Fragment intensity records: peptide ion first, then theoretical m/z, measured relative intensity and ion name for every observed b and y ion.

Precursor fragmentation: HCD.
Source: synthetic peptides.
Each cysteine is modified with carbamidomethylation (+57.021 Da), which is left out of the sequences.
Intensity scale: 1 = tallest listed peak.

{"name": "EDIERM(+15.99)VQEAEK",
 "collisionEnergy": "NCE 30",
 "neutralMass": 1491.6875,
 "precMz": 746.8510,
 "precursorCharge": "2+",
 "mz": [147.11,245.08,276.16,347.19,358.16,476.24,487.20,503.75,509.24,568.27,573.76,604.29,609.28,624.82,643.30,673.80,682.33,790.34,850.40,889.41,1006.50,1017.47,1135.54,1146.51,1217.55,1346.59],
 "int": [0.86,0.13,0.52,0.61,0.04,0.25,0.03,0.18,0.12,0.03,0.37,0.18,0.05,1.00,0.13,0.05,0.18,0.04,0.04,0.27,0.04,0.30,0.03,0.42,0.40,0.44],
 "ion": ["y1+","b2+","y2+","y3+","b3+","y4+","b4+","y8++","b8++","y9++","b9++","y5+","b10++","y10++","b5+","b11++","y11++","b6+","y7+","b7+","y8+","b8+","y9+","b9+","b10+","b11+"]}

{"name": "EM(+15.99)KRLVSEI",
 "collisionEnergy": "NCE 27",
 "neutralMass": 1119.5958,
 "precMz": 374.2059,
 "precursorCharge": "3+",
 "mz": [132.10,277.09,387.22,430.74,495.26,561.28,674.37,773.43,860.47],
 "int": [1.00,0.04,0.07,0.16,0.21,0.05,0.08,0.13,0.05],
 "ion": ["y1+","b2+","b6++","b7++","b8++","b4+","b5+","b6+","b7+"]}

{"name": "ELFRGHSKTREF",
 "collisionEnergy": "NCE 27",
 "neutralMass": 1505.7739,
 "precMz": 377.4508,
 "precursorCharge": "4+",
 "mz": [166.09,373.20,384.21,404.89,422.22,447.91,451.23,452.74,459.92,552.28,680.37,767.40],
 "int": [0.27,1.00,0.10,0.03,0.52,0.45,0.04,0.07,0.11,0.19,0.05,0.09],
 "ion": ["y1+","y9+++","y6++","b10+++","y10+++","b11+++","y3+","y7++","y11+++","y4+","y5+","y6+"]}

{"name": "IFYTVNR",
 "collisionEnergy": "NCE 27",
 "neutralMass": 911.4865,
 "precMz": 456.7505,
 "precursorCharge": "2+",
 "mz": [175.12,245.14,261.16,289.16,326.67,388.23,400.21,424.22,489.28,525.27,652.34,738.38,799.41],
 "int": [0.23,0.01,0.26,0.03,0.02,0.08,0.01,0.01,0.30,0.01,1.00,0.04,0.26],
 "ion": ["y1+","y4++","b2+","y2+","y5++","y3+","y6++","b3+","y4+","b4+","y5+","b6+","y6+"]}

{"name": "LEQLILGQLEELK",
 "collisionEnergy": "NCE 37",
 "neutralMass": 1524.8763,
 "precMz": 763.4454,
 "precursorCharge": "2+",
 "mz": [147.11,243.13,260.20,371.19,389.24,484.28,518.28,597.36,631.37,759.42,767.47,816.45,895.52,929.53,1042.61,1155.70,1266.69,1283.76],
 "int": [0.11,0.47,0.19,1.00,0.13,0.33,0.22,0.07,0.22,0.07,0.01,0.71,0.01,0.65,0.37,0.13,0.03,0.02],
 "ion": ["y1+","b2+","y2+","b3+","y3+","b4+","y4+","b5+","y5+","y6+","b7+","y7+","b8+","y8+","y9+","y10+","b11+","y11+"]}

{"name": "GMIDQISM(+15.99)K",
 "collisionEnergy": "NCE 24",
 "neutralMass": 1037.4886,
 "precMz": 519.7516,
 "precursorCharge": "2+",
 "mz": [147.11,189.07,294.15,302.15,311.67,381.18,417.18,425.72,491.24,494.26,545.24,622.32,658.32,737.35,745.35,850.43,892.39],
 "int": [0.08,0.35,0.06,0.15,0.02,0.32,0.05,0.54,0.06,0.19,0.05,0.22,0.07,1.00,0.01,0.68,0.03],
 "ion": ["y1+","b2+","y2+","b3+","y5++","y3+","b4+","y7++","y8++","y4+","b5+","y5+","b6+","y6+","b7+","y7+","b8+"]}